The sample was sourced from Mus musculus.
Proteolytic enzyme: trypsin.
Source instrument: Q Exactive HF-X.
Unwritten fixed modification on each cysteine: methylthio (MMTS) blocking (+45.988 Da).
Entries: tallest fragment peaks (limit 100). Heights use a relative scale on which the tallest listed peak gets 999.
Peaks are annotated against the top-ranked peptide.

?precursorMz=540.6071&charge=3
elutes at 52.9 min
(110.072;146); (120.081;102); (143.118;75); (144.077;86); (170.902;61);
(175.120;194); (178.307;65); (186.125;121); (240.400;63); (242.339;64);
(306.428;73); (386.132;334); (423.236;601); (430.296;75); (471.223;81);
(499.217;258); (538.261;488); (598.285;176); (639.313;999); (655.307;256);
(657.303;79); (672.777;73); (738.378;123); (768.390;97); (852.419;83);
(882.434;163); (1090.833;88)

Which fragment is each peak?
110.072 imm(H)
120.081 imm(F)
175.120 y_1
386.132 b_3
423.236 y_3
471.223 a_4
499.217 b_4
538.261 y_4
598.285 b_5
639.313 y_5
655.307 b_6
738.378 y_6
768.390 b_7
852.419 y_7
882.434 b_8

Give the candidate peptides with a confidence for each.
VCHLVGINVTDFTR, probability 99%

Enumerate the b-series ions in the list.
b3, b4, b5, b6, b7 and b8.

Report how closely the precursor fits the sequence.
Compared with the calculated m/z (540.6059), the error amounts to +2.2 ppm.

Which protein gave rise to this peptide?
Myosin-11 (Myh11, O08638), residues 381 to 394.